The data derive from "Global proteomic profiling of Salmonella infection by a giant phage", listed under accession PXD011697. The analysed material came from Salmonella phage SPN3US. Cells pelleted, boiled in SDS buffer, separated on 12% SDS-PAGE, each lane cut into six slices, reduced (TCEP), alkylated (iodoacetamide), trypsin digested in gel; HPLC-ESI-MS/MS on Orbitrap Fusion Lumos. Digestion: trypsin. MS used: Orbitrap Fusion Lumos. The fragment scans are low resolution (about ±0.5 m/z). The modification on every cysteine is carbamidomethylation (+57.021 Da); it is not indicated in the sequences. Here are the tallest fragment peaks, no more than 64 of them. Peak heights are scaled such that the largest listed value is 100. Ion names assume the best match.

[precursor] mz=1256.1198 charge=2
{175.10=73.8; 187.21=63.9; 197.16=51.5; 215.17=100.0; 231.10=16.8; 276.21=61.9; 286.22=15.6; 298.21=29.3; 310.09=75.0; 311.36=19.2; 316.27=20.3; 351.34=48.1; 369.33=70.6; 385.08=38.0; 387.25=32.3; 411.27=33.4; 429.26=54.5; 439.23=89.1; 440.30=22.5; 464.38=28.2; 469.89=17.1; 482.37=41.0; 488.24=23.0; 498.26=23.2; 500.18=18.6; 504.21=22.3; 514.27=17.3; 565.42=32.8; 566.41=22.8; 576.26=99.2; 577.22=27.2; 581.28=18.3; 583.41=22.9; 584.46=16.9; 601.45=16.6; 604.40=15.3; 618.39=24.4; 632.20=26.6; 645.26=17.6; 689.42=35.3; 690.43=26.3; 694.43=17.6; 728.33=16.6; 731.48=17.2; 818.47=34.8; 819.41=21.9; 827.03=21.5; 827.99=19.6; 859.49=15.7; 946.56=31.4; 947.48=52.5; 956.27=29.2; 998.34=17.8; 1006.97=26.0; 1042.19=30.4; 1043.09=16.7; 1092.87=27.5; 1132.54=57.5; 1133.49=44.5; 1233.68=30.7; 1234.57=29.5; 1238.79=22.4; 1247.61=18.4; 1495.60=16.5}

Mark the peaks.
  175.10 y1
  276.21 y2
  439.23 y3
  576.26 y4
  689.42 y5
  818.47 y6
  946.56 y7
  1132.54 y9
  1233.68 y10
  827.03 y14++
  956.27 y16++
  1006.97 y17++
  1042.19 y18++
  1092.87 y19++
  215.17 b2
  429.26 b4
  601.45 b6
  859.49 b8
  197.16 b2-H2O
  411.27 b4-H2O
  482.37 b5-H2O
  583.41 b6-H2O
  187.21 a2
  440.30 y3 M+1
  577.22 y4 M+1
  819.41 y6 M+1
  1133.49 y9 M+1
  1234.57 y10 M+1

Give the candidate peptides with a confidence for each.
* LTITATEESANFTGEKELHYTR (secure, 99%)

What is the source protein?
Uncharacterized protein (SPN3US_0160, G5DEQ3), residues 51 to 72.

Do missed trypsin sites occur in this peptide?
1, located after K16.

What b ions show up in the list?
b2, b4, b6 and b8.